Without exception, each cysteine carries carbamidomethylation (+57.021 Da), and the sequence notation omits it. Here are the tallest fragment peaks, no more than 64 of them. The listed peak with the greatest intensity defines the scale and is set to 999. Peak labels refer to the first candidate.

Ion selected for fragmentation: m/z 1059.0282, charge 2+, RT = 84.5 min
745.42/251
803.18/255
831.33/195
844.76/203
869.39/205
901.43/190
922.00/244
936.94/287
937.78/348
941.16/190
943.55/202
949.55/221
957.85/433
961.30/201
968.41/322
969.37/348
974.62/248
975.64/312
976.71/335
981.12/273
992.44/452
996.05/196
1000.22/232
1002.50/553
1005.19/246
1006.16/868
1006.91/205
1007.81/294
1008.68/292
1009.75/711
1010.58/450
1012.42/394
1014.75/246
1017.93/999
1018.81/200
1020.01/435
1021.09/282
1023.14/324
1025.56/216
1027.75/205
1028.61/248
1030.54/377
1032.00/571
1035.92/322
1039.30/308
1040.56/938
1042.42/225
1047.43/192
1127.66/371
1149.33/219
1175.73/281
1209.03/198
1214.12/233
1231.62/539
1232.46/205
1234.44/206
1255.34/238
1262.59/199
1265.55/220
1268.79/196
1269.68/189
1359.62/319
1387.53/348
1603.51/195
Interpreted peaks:
| m/z | ion |
|---|---|
| 745.42 | y6 |
| 1030.54 | y8 +WV |
| 1231.62 | y11 +GSG |
| 1359.62 | y12 +Q |
| 943.55 | b10 |
| 869.39 | b9-NH3 |
| 1232.46 | y11 isotope |
Shortlist:
1) MNAEGAALQGSGWVWLALDK (fairly high)
Modified residues: none
Mass error: +0.3 ppm

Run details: The enzyme used for digestion was trypsin. Fragmented using CID. Fragment tolerance: 0.5 m/z.